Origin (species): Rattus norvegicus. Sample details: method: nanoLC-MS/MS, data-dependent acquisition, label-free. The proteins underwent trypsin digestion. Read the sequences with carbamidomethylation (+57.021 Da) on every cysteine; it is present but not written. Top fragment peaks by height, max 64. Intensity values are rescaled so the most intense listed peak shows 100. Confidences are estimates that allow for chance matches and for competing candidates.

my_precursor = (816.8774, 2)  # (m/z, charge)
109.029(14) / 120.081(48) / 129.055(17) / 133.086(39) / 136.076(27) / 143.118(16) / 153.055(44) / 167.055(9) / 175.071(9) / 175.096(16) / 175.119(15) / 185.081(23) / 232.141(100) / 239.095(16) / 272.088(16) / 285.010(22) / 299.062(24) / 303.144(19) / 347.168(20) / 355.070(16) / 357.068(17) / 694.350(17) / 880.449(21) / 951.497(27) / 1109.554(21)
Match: SSDSFSAASVIFSN(deam)GR, 0.99
Modifications: deamidation on N14 | Chemical formula: C69H105N19O27 | Calculated mass: 1631.7427 Da | Explained intensity: 48% | Bonds covered: 8 of 15 | Residues whose order the peaks leave open: D3-F5, S6-A7, S9-V10, I11-S13
Labelled peaks:
232.141 y(2)
120.081 imm F
951.497 y(9)
880.449 y(8)
1109.554 y(11)
347.168 y(3)
694.350 y(6)
272.088 b(3)-H2O
175.119 y(1)
175.071 b(2)